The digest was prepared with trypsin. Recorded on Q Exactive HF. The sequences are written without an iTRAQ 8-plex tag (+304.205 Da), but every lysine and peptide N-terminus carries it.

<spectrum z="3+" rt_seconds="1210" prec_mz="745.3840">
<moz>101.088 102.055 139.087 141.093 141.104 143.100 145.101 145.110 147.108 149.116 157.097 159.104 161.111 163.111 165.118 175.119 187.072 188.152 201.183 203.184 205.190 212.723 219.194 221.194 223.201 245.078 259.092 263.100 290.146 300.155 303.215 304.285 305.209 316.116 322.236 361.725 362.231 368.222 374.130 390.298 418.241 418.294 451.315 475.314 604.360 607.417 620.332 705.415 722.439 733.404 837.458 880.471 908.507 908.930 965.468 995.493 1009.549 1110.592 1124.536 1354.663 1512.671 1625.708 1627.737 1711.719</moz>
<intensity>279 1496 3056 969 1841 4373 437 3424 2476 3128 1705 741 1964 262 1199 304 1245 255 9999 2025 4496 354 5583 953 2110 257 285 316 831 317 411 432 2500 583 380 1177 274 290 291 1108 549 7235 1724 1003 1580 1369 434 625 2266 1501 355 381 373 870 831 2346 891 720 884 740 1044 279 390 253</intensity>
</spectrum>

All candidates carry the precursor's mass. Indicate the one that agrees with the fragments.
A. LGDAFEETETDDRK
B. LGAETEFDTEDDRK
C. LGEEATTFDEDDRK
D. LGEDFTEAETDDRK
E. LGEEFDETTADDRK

LGEEFDETTADDRK, choice E. Totals of matched b and y ions: 10 for A, 10 for B, 12 for C, 11 for D and 20 for E.

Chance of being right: 99%
Marked peaks: 102.055 [Imm-E]; 305.209 [tag ion]; 361.725 [y3++]; 390.298 [a1]; 418.294 [b1]; 451.315 [y1]; 475.314 [b2]; 604.360 [b3]; 607.417 [y2]; 620.332 [y8++]; 705.415 [y3-NH3]; 722.439 [y3]; 733.404 [b4]; 837.458 [y4]; 880.471 [b5]; 908.507 [y5]; 908.930 [y13++]; 995.493 [b6]; 1009.549 [y6]; 1110.592 [y7]; 1124.536 [b7]; 1354.663 [y9]; 1512.671 [b11]; 1627.737 [b12]